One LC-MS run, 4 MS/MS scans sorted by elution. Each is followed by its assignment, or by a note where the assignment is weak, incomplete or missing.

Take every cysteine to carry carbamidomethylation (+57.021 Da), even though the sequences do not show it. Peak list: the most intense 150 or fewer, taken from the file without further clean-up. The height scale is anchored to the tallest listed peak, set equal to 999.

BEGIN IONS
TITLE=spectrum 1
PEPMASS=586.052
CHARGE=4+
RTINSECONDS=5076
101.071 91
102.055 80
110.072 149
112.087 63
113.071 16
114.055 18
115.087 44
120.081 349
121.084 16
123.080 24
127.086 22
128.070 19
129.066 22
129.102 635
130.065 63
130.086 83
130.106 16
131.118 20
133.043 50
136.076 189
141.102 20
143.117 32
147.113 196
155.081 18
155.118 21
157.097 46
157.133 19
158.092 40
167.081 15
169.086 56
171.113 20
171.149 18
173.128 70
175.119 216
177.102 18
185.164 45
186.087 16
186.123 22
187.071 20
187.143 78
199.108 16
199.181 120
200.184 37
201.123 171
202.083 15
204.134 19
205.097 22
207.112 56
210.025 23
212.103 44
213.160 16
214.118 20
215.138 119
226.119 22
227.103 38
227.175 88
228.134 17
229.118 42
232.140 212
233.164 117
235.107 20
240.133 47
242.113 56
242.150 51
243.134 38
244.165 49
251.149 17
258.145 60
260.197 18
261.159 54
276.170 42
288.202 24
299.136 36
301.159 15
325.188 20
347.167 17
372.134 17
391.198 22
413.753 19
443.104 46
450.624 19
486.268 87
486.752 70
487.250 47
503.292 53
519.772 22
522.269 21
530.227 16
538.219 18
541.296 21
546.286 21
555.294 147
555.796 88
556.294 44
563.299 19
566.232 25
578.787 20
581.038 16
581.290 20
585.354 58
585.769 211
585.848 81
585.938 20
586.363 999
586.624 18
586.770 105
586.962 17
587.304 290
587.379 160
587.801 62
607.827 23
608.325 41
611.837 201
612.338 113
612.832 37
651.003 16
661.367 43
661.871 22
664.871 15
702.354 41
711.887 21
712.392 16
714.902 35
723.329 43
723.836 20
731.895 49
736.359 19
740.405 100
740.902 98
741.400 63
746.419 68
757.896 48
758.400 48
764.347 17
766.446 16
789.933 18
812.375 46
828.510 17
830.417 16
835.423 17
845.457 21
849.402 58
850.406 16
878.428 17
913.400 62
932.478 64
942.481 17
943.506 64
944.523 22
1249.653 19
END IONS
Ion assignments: y1 (175.119) | y2 (232.140) | y3 (347.167) | y9++ (519.772) | y10++ (555.294) | y11++ (611.837) | y12++ (661.367) | y13++ (711.887) | y14++ (740.405) | y15++ (789.933) | b2 (276.170) | b3 (391.198) | y1-NH3 (158.092) | y10-H2O++ (546.286) | y14-NH3++ (731.895) | VGT-H2O internal (240.133) | VGT internal (258.145) | PNC internal (372.134) | imm. H (110.072) | imm. R-NH3 (112.087) | imm. F (120.081) | imm. C(cam) (133.043) | imm. F iso1 (121.084) | y10++ iso1 (555.796) | y10++ iso2 (556.294) | y11++ iso1 (612.338) | y12++ iso1 (661.871) | y13++ iso1 (712.392) | y14++ iso1 (740.902) | y14++ iso2 (741.400)
Rank 1: FKDPNCVGTVLASRPHTLDGR picked at isotope +1 (high)
PTMs: only the fixed ones; Bond coverage: 12 of 20; From protein: DAZ-associated protein 1 (DAZAP1, Q96EP5); Location: 58-78; Observed mass: 2340.179 Da (M+1 peak); Stretches of unproven order: F1-K2, P4-C6, S13-L18

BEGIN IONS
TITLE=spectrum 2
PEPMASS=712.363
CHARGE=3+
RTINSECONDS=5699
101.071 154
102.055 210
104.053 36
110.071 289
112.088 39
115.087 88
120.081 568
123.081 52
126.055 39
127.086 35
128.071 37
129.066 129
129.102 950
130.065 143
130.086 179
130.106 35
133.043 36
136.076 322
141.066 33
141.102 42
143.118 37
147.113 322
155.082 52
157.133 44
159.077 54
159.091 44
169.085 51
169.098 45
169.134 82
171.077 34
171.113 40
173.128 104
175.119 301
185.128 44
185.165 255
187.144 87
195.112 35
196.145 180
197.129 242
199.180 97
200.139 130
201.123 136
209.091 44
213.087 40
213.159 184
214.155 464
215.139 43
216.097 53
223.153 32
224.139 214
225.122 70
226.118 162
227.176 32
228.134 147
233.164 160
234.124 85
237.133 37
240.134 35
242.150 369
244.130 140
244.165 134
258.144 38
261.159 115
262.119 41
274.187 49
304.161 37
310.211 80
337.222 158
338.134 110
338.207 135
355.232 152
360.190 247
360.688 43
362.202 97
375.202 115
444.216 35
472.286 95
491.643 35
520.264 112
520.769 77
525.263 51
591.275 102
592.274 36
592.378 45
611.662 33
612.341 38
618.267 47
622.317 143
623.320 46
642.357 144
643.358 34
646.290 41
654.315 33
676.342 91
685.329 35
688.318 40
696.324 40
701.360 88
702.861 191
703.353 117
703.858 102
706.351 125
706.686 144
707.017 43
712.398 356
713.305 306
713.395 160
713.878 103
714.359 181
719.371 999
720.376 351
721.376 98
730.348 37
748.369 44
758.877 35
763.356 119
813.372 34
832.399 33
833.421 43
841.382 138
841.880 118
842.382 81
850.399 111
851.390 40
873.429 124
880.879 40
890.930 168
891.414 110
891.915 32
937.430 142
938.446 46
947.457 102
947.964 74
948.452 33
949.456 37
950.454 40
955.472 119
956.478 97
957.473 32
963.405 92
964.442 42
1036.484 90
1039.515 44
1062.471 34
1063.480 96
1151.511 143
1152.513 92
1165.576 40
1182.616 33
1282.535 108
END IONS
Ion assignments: y1 (147.113) | y3 (362.202) | y4 (525.263) | y5 (622.317) | y6 (719.371) | y6++ (360.190) | y8 (949.456) | y9 (1036.484) | y10 (1151.511) | y11 (1282.535) | y13++ (763.356) | y15++ (841.382) | y16++ (890.930) | y17++ (947.457) | b2 (242.150) | b3 (355.232) | y1-H2O (129.102) | y1-NH3 (130.086) | y2-NH3 (258.144) | y6-H2O (701.360) | y17-H2O++ (938.446) | b2-H2O (224.139) | b2-NH3 (225.122) | b3-H2O (337.222) | b3-NH3 (338.207) | b6-H2O (592.378) | b14-H2O++ (748.369) | a1 (101.071) | a2 (214.155) | precursor-H2O+++ (706.351) | imm. E (102.055) | imm. M (104.053) | imm. Y (136.076) | y1-H2O iso1 (130.106) | y6++ iso1 (360.688) | y5 iso1 (623.320) | precursor-H2O+++ iso1 (706.686) | precursor-H2O+++ iso2 (707.017) | y6 iso1 (720.376) | y6 iso2 (721.376) | y15++ iso1 (841.880) | y15++ iso2 (842.382) | y17++ iso1 (947.964) | y8 iso1 (950.454) | y10 iso1 (1152.513)
Rank 1: QLIVGVN[+0.9840]KMDSTEPPYSQK (very high)
PTMs: deamidation on N7; Bond coverage: 13 of 18; Observed mass: 2134.067 Da; Stretches of unproven order: Q1-L2, G5-V6, N7-K8, T12-E13, S17-Q18

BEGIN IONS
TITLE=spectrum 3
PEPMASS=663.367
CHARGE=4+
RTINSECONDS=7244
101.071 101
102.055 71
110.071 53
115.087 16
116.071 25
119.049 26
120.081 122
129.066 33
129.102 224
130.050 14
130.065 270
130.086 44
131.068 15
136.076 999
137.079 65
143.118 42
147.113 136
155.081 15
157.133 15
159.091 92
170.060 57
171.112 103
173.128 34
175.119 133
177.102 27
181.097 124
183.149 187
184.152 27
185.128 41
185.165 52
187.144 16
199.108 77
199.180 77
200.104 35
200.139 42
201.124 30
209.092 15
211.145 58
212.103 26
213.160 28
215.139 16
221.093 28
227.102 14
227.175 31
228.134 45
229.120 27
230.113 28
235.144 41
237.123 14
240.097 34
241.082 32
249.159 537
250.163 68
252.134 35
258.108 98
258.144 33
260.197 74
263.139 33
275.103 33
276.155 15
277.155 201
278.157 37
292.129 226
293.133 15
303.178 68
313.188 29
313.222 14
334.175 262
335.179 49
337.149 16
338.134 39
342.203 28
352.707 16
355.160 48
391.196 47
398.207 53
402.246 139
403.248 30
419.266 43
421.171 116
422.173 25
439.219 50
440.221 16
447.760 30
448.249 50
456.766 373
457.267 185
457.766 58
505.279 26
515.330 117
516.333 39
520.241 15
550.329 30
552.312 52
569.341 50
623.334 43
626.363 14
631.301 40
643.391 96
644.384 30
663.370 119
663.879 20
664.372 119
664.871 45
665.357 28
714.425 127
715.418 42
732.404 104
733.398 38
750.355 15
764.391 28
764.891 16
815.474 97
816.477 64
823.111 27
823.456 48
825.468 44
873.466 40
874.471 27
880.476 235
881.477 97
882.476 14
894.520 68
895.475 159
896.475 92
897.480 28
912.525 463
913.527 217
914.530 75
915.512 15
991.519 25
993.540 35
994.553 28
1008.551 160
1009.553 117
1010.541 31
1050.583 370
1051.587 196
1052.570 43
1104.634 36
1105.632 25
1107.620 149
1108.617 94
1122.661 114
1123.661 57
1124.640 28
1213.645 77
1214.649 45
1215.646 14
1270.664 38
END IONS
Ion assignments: y1 (175.119) | y2 (303.178) | y3 (402.246) | y4 (515.330) | y5 (643.391) | y6 (714.425) | y7 (815.474) | y8 (912.525) | y8++ (456.766) | y10 (1122.661) | b3 (313.222) | b5 (569.341) | b6 (732.404) | b7 (895.475) | b8 (1008.551) | b9 (1107.620) | b12++ (764.391) | y8-H2O (894.520) | y8-H2O++ (447.760) | y8-NH3++ (448.249) | b5-NH3 (552.312) | b8-NH3 (991.519) | LAQ internal (313.188) | QEP-H2O internal (337.149) | QEP internal (355.160) | VYQ internal (391.196) | YQE internal (421.171) | YYL internal (440.221) | VYQE internal (520.241) | imm. Q (101.071) | imm. E (102.055) | imm. Y (136.076) | imm. Y iso1 (137.079) | y3 iso1 (403.248) | YQE internal iso1 (422.173) | y8++ iso1 (457.267) | y8++ iso2 (457.766) | y4 iso1 (516.333) | b12++ iso1 (764.891) | y7 iso1 (816.477) | b7 iso1 (896.475) | b7 iso2 (897.480) | y8 iso1 (913.527) | y8 iso2 (914.530) | b8 iso1 (1009.553) | b9 iso1 (1108.617) | y10 iso1 (1123.661)
Rank 1: KLAQQYYLVYQEPIPTAQLVQR picked at isotope +1 (high)
PTMs: none; Bond coverage: 15 of 21; From protein: Proteasome subunit alpha type-2 (PSMA2, P25787); Location: 92-113; Observed mass: 2649.439 Da (M+1 peak); Stretches of unproven order: K1-A3, Y10-E12, P13-I14

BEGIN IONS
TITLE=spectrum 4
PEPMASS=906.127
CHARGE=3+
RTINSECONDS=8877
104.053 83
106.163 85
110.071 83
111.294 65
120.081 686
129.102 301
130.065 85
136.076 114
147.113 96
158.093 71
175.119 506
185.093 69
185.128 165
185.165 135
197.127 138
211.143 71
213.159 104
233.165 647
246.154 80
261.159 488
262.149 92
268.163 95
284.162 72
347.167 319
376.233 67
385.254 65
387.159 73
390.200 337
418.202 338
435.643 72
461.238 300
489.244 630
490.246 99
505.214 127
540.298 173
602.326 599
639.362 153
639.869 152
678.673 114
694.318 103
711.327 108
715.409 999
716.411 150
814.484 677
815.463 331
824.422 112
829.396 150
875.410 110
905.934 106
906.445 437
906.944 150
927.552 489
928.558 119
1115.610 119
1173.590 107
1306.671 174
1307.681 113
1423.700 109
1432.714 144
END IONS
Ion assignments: y1 (175.119) | y3 (347.167) | y4 (418.202) | y5 (489.244) | y6 (602.326) | y7 (715.409) | y8 (814.484) | y9 (927.552) | y11 (1115.610) | y14 (1432.714) | b2 (261.159) | b3 (390.200) | b4 (461.238) | y1-NH3 (158.093) | b6-H2O (639.362) | a2 (233.165) | LA internal (185.128) | LV-CO internal (185.165) | PV internal (197.127) | LV internal (213.159) | APV internal (268.163) | PVS internal (284.162) | SGNQ internal (387.159) | imm. M (104.053) | imm. F (120.081) | y5 iso1 (490.246) | y7 iso1 (716.411) | y9 iso1 (928.558)
Rank 1: FLEAPVSGNQQLSN[+0.9840]DGMLVILAAGDR (moderate); alternatively FLEAPVSGNQQLSNDGMLVILAAGDR picked at isotope +1 (very low)
From protein: Cytokine-like nuclear factor N-PAC (GLYR1, Q49A26); Location: 382-407; Observed mass: 2715.359 Da

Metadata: The biological material was derived from Homo sapiens. The study explains cell-type-specific proliferative responses to erythropoietin through the abundance of AKT and ERK pathway proteins, combining quantitative measurements with mathematical modelling. This dataset is a label-free, proteome-wide quantification of unstimulated primary human erythroid progenitor (CFU-E) cells from three healthy donors. Copy numbers were estimated with the proteomic ruler method to parameterise the model. Sample details: strain: primary erythroid progenitor (CFU-E) cells; material: whole cell lysate; clinical group: healthy donor; treatment: unstimulated, growth factor deprived; method: label-free LC-MS/MS, Q Exactive. The digest was prepared with trypsin. The fragmentation method was HCD.